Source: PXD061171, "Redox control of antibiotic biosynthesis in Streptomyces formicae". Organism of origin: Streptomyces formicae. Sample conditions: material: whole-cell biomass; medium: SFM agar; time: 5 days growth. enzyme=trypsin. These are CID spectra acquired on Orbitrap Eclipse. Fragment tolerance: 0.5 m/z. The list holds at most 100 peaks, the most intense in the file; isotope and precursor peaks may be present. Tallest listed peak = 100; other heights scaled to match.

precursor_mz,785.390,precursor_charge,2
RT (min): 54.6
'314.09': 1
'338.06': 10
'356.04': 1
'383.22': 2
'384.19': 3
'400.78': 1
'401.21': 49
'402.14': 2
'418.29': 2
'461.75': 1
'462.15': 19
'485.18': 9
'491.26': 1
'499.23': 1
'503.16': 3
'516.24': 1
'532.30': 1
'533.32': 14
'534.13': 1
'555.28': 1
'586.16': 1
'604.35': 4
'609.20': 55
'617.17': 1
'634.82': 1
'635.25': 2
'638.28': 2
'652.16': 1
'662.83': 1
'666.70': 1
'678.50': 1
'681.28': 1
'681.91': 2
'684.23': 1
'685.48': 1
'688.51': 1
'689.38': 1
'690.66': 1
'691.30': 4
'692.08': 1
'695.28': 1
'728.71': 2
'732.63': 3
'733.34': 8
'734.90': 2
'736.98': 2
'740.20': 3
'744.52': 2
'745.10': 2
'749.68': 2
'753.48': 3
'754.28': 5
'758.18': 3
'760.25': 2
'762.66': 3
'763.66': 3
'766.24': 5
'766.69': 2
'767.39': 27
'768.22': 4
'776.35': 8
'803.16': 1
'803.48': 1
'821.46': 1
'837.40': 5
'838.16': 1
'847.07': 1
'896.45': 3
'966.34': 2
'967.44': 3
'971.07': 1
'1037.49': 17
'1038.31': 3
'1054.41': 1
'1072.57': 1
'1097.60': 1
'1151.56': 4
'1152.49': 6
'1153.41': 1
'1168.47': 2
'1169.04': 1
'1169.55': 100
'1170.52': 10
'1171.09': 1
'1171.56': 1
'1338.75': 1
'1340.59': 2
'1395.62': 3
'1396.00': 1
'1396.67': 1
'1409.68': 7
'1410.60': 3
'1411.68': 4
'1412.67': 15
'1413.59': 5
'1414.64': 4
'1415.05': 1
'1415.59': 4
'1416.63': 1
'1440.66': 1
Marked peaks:
* 401.21 = y3
* 338.06 = y6^2
* 837.40 = y7
* 1037.49 = y9
* 1152.49 = y10
* 418.29 = b1
* 533.32 = b2
* 604.35 = b3
* 733.34 = b4
* 896.45 = b5
* 967.44 = b6
* 1169.55 = b8
* 1395.62 = b10
* 384.19 = y3-NH3
* 1151.56 = b8-H2O
* 776.35 = precursor-H2O^2
* 402.14 = y3 iso1
* 534.13 = b2 iso1
* 1038.31 = y9 iso1
* 1153.41 = y10 iso1
* 1170.52 = b8 iso1
Best hit: [TMTpro]-LDAEYASDPER
Chance of being right: 99%
PTMs: a TMTpro tag on the N-terminus
Formula: C61[13C]7H105N15[15N]2O25
Theoretical neutral mass: 1568.7643 Da
Bond coverage: 8 of 10
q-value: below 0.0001
Neutral mass: 1568.765 Da
Order not fixed by the main ion series: S7-D8, P9-E10